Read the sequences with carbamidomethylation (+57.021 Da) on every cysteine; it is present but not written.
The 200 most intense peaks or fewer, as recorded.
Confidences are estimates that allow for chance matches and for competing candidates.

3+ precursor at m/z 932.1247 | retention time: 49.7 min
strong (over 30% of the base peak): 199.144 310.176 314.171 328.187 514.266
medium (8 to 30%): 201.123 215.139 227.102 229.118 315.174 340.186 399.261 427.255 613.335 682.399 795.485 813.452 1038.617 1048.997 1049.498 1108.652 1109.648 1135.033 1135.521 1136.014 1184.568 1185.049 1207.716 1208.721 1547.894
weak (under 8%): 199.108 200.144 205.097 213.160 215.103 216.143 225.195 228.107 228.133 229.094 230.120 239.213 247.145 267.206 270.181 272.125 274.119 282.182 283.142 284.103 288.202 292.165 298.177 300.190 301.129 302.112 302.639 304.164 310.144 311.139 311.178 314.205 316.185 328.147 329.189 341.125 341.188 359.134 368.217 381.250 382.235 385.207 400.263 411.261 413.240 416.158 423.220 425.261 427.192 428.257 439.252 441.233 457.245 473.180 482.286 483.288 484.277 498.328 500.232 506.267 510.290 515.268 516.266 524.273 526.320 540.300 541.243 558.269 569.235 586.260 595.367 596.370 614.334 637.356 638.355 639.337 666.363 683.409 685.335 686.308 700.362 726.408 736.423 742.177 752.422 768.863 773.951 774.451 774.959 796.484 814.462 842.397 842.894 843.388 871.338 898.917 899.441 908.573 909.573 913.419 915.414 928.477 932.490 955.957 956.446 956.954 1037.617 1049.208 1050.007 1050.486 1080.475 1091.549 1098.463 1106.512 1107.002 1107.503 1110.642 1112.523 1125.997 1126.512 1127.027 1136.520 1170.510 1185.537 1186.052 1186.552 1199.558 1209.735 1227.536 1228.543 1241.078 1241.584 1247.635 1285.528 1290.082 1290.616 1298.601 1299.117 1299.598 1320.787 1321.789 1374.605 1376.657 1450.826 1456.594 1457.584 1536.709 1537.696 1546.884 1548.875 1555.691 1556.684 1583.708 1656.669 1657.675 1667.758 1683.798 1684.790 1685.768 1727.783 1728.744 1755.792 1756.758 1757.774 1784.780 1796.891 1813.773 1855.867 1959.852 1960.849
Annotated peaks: 310.18 is y2, 457.25 is y3, 514.27 is y4, 613.34 is y5, 813.45 is y7, 928.48 is y8, 1091.55 is y9, 1247.64 is y10, 1536.71 is y12, 768.86 is y12^2, 1683.80 is y13, 842.40 is y13^2, 955.96 is y15^2, 1049.00 is y16^2, 1106.51 is y17^2, 1135.03 is y18^2, 1184.57 is y19^2, 1298.60 is y21^2, 199.14 is b2, 314.17 is b3, 427.26 is b4, 526.32 is b5, 292.17 is y2-H2O, 399.26 is a4, 498.33 is a5, 201.12 is internal SL, 205.10 is internal GF, 213.16 is internal LV, 215.10 is internal VD, 228.13 is internal NI, 229.12 is internal DL, 270.18 is internal LVG, 272.13 is internal VGD, 274.12 is internal DW-CO, 282.18 is internal SLV-H2O, 283.14 is internal FY-CO, 300.19 is internal SLV, 301.13 is internal WN, 302.11 is internal DW, 304.16 is internal VGF, 311.14 is internal FY, 328.19 is internal VDL, 359.13 is internal GDW, 385.21 is internal DLVG, 416.16 is internal DWN, 473.18 is internal GDWN, 230.12 is internal DL iso1, 311.18 is y2 iso1, 315.17 is b3 iso1, 329.19 is internal VDL iso1, 400.26 is a4 iso1, 428.26 is b4 iso1, 515.27 is y4 iso1, 614.33 is y5 iso1, 814.46 is y7 iso1, 842.89 is y13^2 iso1, 843.39 is y13^2 iso2, 1049.50 is y16^2 iso1, 1050.01 is y16^2 iso2, 1684.79 is y13 iso1
Shortlist:
1) VVDLVGDWNIFCERYDSLVGFYK, 99%
Modifications: only the fixed ones | Calculated mass: 2793.3472 Da | Precursor error: +1.8 ppm | Intensity explained: 52% | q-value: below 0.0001 | Protein's organism: Echinococcus multilocularis | Order not fixed by the main ion series: N9-I10, C12-E13, S17-L18, Y22-K23

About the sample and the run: Taxonomy: Echinococcus multilocularis. Sample conditions: material: metacestode vesicle tissue; method: nanoLC C18, Q Exactive, data-dependent label-free. Proteolysis: trypsin. Peptide fragmentation: HCD.